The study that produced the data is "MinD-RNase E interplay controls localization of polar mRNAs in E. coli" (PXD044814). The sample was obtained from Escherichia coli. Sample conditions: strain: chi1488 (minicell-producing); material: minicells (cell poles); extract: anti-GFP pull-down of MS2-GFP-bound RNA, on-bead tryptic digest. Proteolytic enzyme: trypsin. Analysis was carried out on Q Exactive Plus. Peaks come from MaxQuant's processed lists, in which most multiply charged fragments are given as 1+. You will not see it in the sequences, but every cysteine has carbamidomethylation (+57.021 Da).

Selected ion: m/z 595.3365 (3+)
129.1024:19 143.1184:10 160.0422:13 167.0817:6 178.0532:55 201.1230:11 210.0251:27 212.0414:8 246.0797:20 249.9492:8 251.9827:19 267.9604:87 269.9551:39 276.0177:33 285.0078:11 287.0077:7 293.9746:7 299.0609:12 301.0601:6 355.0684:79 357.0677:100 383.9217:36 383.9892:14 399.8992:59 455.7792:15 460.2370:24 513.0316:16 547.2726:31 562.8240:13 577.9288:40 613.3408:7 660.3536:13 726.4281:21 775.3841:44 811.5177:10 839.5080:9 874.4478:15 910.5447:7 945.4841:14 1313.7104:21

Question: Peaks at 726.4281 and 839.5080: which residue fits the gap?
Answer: The gap amounts to 113.0799; the matching residue is leucine or isoleucine (L/I) at residue mass 113.0841.

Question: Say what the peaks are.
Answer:
  460.2370 y4
  547.2726 y5 +S
  660.3536 y6 +L
  775.3841 y7 +D
  874.4478 y8 +V
  945.4841 y9 +A
  613.3408 b5
  726.4281 b6 +L
  839.5080 b7 +I
  910.5447 b8 +A
  455.7792 b8 2+
  562.8240 b10 2+ +VD
  129.1024 y1-H2O
  811.5177 a7

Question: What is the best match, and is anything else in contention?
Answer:
1. AYKHILIAVDLSPESK	near certain

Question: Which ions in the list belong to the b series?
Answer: b5, b6, b7, b8 and b10.